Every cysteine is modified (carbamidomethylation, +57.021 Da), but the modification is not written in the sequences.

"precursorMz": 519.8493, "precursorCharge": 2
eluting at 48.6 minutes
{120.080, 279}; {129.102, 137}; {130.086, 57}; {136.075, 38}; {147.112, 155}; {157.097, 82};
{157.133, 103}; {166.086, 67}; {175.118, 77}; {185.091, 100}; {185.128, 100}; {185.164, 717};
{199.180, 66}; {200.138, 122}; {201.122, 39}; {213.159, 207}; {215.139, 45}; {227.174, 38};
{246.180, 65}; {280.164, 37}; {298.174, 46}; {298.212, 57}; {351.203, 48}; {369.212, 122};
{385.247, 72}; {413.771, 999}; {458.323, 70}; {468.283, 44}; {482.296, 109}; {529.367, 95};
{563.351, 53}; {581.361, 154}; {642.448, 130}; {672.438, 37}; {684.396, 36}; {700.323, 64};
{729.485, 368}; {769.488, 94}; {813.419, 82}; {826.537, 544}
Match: VIPSIAIVVK [0.99]
Calculated mass: 1037.6849 Da
Error: -0.8 ppm
Intensity explained: 78%
From protein: Thioredoxin domain-containing protein 9 (txdc-9, Q11183)
Organism: Caenorhabditis elegans
Order taken from the database: V1-I2, I7-V8
Identified fragments:
{120.080, 279} [?]; {129.102, 137} [y1-H2O]; {130.086, 57} [y1-NH3]; {136.075, 38} [?]; {147.112, 155} [y1]; {157.097, 82} [internal PS-CO];
{157.133, 103} [internal IA-CO]; {166.086, 67} [?]; {175.118, 77} [?]; {185.091, 100} [internal PS]; {185.128, 100} [internal IA]; {185.164, 717} [a2];
{199.180, 66} [?]; {200.138, 122} [?]; {201.122, 39} [internal SI]; {213.159, 207} [b2]; {215.139, 45} [?]; {227.174, 38} [?];
{246.180, 65} [y2]; {280.164, 37} [internal IPS-H2O]; {298.174, 46} [internal IPS]; {298.212, 57} [internal IAI]; {351.203, 48} [?]; {369.212, 122} [internal PSIA];
{385.247, 72} [?]; {413.771, 999} [y8++]; {458.323, 70} [?]; {468.283, 44} [?]; {482.296, 109} [internal PSIAI]; {529.367, 95} [y5];
{563.351, 53} [b6-H2O]; {581.361, 154} [b6]; {642.448, 130} [y6]; {672.438, 37} [?]; {684.396, 36} [?]; {700.323, 64} [?];
{729.485, 368} [y7]; {769.488, 94} [?]; {813.419, 82} [?]; {826.537, 544} [y8]

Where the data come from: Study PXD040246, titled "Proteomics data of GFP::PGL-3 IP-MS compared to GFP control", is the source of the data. The material is from Caenorhabditis elegans. Conditions of this sample: material: embryos; treatment: heat stress (26 °C); extract: GFP-Trap immunoprecipitation. Protease: trypsin. Fragmentation by HCD; spectra measured on Orbitrap Exploris 480.